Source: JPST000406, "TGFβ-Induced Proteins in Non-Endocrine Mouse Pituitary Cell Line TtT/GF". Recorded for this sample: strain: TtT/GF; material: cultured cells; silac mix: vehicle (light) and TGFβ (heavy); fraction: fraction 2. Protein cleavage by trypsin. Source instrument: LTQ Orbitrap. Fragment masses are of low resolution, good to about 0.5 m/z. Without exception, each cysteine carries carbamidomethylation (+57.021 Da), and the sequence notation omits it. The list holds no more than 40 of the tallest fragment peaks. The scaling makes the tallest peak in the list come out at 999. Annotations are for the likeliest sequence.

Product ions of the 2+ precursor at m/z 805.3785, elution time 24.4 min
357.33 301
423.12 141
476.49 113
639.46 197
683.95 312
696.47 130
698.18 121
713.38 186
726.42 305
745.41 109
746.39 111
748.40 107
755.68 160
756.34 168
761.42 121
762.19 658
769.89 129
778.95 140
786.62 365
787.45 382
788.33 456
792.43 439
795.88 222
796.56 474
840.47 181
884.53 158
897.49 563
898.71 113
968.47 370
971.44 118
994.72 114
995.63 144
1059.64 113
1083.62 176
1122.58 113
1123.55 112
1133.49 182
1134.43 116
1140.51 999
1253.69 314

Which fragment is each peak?
357.33 is b3, 639.46 is y5, 683.95 is y13 2+, 696.47 is b7-NH3, 713.38 is b7, 726.42 is y6, 748.40 is y14 2+, 796.56 is precursor-H2O 2+, 840.47 is y7, 884.53 is b9, 897.49 is y8, 968.47 is y9, 971.44 is b10, 1083.62 is y10, 1122.58 is y11-H2O, 1140.51 is y11, 1253.69 is y12

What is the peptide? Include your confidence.
NELLGDAGNSSENQR(+6.02)
Estimated confidence: 99%
Close rivals: none close

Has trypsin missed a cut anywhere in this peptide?
Missed sites: 0.

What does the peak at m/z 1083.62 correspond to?
Ion: y10. m/z: 1083.62. Corresponds to the last 10 residues (DAGNSSENQR), charge 1+.